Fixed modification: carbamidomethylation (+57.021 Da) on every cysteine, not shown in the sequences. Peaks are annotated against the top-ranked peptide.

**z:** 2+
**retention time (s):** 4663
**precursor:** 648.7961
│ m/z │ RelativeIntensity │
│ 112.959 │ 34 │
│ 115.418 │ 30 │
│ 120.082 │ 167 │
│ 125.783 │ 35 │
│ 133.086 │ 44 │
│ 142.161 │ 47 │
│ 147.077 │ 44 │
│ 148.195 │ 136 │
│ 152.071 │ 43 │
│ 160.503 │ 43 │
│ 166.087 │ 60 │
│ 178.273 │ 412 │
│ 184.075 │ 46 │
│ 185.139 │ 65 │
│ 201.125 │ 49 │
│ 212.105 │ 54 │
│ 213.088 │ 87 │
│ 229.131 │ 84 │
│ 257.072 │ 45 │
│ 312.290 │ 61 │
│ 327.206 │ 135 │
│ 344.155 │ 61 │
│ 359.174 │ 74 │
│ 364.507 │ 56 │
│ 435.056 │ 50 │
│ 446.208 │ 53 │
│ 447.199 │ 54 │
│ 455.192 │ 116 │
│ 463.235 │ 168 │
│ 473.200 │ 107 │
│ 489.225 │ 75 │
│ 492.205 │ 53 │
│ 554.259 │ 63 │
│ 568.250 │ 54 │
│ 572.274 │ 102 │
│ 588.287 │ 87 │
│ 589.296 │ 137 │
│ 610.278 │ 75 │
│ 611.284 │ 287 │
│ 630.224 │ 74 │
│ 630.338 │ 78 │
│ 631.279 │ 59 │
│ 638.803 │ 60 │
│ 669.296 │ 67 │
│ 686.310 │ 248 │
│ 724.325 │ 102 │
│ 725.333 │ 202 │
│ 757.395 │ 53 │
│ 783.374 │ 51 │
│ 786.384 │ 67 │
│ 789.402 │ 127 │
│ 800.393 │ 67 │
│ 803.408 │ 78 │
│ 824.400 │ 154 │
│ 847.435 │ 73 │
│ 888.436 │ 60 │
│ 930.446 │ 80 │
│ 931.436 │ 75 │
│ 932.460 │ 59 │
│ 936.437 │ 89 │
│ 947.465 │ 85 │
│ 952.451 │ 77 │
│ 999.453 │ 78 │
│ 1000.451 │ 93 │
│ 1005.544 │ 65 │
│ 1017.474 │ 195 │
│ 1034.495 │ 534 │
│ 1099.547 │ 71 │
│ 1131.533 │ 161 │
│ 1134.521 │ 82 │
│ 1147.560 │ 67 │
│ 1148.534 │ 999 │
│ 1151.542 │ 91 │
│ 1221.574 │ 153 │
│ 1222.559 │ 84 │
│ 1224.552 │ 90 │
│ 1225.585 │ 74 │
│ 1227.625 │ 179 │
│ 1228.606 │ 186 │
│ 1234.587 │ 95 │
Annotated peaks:
y(1) +F: 166.087
y(5): 611.284
y(6) +N: 725.333
y(7) +V: 824.400
y(8) +Q: 952.451
z(8): 936.437
z(10) +TN: 1151.542
b(4): 473.200
b(5) +V: 572.274
b(6) +N: 686.310
b(7) +P: 783.374
b(8) +F: 930.446
b(9) +S: 1017.474
b(10) +N: 1131.533
c(1) +E: 147.077
c(5): 589.296
c(7) +NP: 800.393
c(8) +F: 947.465
c(9) +S: 1034.495
c(10) +N: 1148.534
b(2)-H2O: 213.088
b(4)-H2O: 455.192
b(5)-H2O: 554.259
b(6)-NH3: 669.296
b(9)-H2O: 999.453
b(9)-NH3: 1000.451
c(5)-H: 588.287
int. NP: 212.105
int. NPF: 359.174
int. NPFS: 446.208
Imm-F: 120.082
Leading candidate: ETNQVNPFSNF [0.99]
Mods: none
Formula: C57H81N15O20
Theoretical neutral mass: 1295.5782 Da
Precursor mass error: -0.4 ppm
Intensity explained: 54%
Species: Homo sapiens
Stretches of unproven order: T2-N3

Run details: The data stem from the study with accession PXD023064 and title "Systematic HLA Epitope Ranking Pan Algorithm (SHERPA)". The analysed material came from Homo sapiens. Protease treatment was omitted before the peptides were measured. Instrument used: Orbitrap Fusion Lumos. Fragmentation used: EThcD.